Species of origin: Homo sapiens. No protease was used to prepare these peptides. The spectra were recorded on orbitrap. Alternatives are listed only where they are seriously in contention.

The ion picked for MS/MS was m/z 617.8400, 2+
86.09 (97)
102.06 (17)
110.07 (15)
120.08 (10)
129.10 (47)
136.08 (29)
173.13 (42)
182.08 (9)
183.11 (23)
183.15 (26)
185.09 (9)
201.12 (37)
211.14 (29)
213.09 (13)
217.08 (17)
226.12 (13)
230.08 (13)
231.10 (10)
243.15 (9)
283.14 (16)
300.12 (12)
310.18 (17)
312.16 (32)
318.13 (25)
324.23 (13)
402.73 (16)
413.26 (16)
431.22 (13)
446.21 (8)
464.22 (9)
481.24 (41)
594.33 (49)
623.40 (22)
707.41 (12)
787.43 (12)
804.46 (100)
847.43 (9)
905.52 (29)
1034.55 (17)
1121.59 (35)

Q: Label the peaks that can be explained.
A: 182.08 y_1 +Y | 310.18 y_2 +K | 481.24 y_4 +GN | 594.33 y_5 +I | 707.41 y_6 +I | 804.46 y_7 +P | 402.73 y_7²⁺ | 905.52 y_8 +T | 1034.55 y_9 +E | 1121.59 y_10 +S | 201.12 b_2 +IS | 431.22 b_4 +ET | 464.22 y_4-NH3 | 787.43 y_7-NH3 | 183.11 b_2-H2O | 312.16 b_3-H2O | 173.13 a_2 | 183.15 PI-CO internal | 211.14 PI internal | 213.09 ET-H2O internal | 217.08 SE internal | 231.10 ET internal | 243.15 NK internal | 300.12 SET-H2O internal | 318.13 SET internal | 324.23 PII internal | 102.06 immonium E | 136.08 immonium Y

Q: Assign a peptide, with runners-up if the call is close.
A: ISETPIIGNKY (prob. 99%)

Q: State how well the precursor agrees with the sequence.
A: That is an error of +4.0 ppm, since the calculated m/z is 617.8375.

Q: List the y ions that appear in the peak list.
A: y1, y2, y4, y5, y6, y7, y8, y9 and y10.

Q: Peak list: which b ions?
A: b2 and b4.